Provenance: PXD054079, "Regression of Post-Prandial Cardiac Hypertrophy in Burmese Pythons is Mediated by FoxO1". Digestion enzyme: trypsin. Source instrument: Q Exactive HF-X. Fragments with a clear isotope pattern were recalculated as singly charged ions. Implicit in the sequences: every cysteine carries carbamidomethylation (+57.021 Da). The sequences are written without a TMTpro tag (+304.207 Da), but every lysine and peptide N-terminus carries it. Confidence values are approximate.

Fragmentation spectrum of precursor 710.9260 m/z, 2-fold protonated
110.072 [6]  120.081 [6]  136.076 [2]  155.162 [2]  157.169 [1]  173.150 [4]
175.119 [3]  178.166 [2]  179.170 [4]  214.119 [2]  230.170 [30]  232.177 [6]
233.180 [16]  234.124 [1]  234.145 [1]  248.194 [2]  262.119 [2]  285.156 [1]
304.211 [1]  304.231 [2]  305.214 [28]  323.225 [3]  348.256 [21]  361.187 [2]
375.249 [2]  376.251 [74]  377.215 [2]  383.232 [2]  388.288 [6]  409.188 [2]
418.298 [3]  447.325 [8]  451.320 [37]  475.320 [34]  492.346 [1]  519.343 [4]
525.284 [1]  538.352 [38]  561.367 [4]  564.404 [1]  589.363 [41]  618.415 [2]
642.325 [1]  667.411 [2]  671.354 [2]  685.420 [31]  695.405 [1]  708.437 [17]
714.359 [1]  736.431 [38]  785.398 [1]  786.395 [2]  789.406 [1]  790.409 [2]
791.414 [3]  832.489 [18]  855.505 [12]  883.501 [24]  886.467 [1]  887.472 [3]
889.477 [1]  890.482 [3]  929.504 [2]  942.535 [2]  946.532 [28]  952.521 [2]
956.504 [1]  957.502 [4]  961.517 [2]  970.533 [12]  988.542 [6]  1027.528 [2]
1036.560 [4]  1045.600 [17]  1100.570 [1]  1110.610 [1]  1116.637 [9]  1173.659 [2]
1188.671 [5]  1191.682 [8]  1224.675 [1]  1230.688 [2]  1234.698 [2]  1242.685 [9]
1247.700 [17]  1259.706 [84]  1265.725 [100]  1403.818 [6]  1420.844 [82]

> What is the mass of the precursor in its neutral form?
First m/z − 1.00728, then × 2: 1419.837 Da.

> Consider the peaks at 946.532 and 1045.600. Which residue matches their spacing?
The interval measures 99.068 and matches valine (V), residue mass 99.068.

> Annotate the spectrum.
451.32 [y1+], 538.35 [y2+], 685.42 [y3+], 832.49 [y4+], 946.53 [y5+], 1045.60 [y6+], 376.25 [b1+], 475.32 [b2+], 589.36 [b3+], 736.43 [b4+], 883.50 [b5+], 970.53 [b6+], 667.41 [y3-H2O+], 929.50 [y5-NH3+], 952.52 [b6-H2O+], 348.26 [a1+], 447.33 [a2+], 561.37 [a3+], 708.44 [a4+], 855.51 [a5+], 942.54 [a6+], 1420.84 [precursor+], 214.12 [VN internal], 234.12 [NF-CO internal], 262.12 [NF internal], 361.19 [VNF internal], 409.19 [NFF internal], 120.08 [F immonium], 305.21 [whole tag]

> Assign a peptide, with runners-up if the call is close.
#1 AVNFFSK (prob. 0.99)

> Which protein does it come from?
Clathrin heavy chain (CLTC, A0A9F2Q4A2), residues 1435 to 1441; it is shared, with other genes numbering 1.

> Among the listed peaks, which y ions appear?
y1, y2, y3, y4, y5 and y6.